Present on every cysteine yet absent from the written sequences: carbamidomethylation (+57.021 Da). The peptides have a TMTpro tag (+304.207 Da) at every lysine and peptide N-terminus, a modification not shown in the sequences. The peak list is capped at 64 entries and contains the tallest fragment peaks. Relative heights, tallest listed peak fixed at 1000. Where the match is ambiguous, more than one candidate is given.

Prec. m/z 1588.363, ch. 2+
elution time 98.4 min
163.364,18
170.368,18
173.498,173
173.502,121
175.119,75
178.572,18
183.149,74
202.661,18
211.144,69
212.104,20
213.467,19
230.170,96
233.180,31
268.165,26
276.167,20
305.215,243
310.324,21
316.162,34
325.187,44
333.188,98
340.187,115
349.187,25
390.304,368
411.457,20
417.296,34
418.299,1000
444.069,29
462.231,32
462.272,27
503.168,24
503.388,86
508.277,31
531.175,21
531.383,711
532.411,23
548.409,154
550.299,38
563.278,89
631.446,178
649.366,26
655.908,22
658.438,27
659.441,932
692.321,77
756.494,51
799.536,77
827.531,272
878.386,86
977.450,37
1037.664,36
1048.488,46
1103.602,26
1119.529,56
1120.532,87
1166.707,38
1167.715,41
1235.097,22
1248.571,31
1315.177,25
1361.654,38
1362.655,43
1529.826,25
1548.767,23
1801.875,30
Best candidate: LLQPAPLEPLGGPGAVLEAAVGEETEGTR
How sure: secure
Modified residues: only the fixed ones | Formula: C134[13C]7H232N34[15N]2O46 | Calculated mass: 3174.7097 Da
Annotated peaks: y1 +R = 175.119, y2 +T = 276.167, y3 +G = 333.188, y4 +E = 462.231, y5 +T = 563.278, y6 +E = 692.321, y8 +GE = 878.386, y9 +V = 977.450, y10 +A = 1048.488, y11 +A = 1119.529, y12 +E = 1248.571, y13 +L = 1361.654, b1 +L = 418.299, b2 +L = 531.383, b3 +Q = 659.441, b4 +P = 756.494, b5 +A = 827.531, b7 +PL = 1037.664, b8 +E = 1166.707, y3-NH3 = 316.162, a1 = 390.304, a2 = 503.388, a3 = 631.446, a5 = 799.536, internal PL-CO = 183.149, internal PL = 211.144, internal GGP = 212.104, internal PLG = 268.165, internal PLGG = 325.187, internal PLE = 340.187, internal PAPLE = 508.277, intact tag = 305.215, b8 13C = 1167.715, y13 13C = 1362.655

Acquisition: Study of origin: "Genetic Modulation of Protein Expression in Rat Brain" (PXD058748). The material is from Rattus norvegicus. Conditions of this sample: material: whole brain. Peptides were produced with trypsin as the protease. Fragmentation by HCD; spectra measured on Orbitrap Fusion.